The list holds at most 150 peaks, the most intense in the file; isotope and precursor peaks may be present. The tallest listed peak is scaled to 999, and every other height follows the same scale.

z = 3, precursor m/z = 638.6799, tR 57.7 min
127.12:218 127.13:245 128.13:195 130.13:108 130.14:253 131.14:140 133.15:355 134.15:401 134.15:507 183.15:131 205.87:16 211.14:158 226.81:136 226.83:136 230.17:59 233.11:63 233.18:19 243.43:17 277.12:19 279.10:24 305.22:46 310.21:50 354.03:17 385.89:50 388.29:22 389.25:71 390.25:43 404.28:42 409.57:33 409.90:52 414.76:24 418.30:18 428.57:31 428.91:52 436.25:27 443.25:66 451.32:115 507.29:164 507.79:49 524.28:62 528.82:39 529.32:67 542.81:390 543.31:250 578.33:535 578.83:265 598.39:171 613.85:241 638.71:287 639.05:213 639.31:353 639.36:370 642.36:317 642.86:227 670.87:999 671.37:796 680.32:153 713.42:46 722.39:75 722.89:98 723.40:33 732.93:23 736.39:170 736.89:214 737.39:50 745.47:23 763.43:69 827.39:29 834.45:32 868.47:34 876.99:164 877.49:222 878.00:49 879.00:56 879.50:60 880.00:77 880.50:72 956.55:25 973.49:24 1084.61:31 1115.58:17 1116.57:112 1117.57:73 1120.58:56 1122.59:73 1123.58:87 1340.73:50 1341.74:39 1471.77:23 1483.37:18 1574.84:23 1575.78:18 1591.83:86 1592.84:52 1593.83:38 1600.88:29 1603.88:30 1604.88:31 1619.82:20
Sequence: [+304.2071]-RGAAPAAGGAAAGGMPLVD
Estimated probability: 99%
Modified residues: a TMTpro tag on the N-terminus
Chemical formula: C75[13C]7H137N23[15N]2O25S
Precursor error: +3.4 ppm
Backbone bonds with an ion: 10 of 18
Source protein: High-potential iron-sulfur protein (Bd1802, Q6MM43)
Protein's organism: Bdellovibrio bacteriovorus
Peaks accounted for:
127.12: tag reporter
127.13: tag reporter
128.13: tag reporter
130.13: tag reporter
130.14: tag reporter
131.14: tag reporter
133.15: tag reporter
134.15: tag reporter
134.15: tag reporter
183.15: int(PL-CO)
211.14: int(PL)
233.11: y2
305.22: whole tag
310.21: int(PLV)
414.76: b6^2
443.25: y4
507.29: b9^2
507.79: b9^2 M+1
542.81: b10^2
543.31: b10^2 M+1
578.33: b11^2
578.83: b11^2 M+1
613.85: b12^2
642.36: b13^2
642.86: b13^2 M+1
670.87: b14^2
671.37: b14^2 M+1
736.39: b15^2
736.89: b15^2 M+1
737.39: b15^2 M+2
956.55: b8
1084.61: b10
1340.73: b14
1341.74: b14 M+1
1471.77: b15

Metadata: The digestion used trypsin. Instrument for these spectra: Orbitrap Fusion Lumos.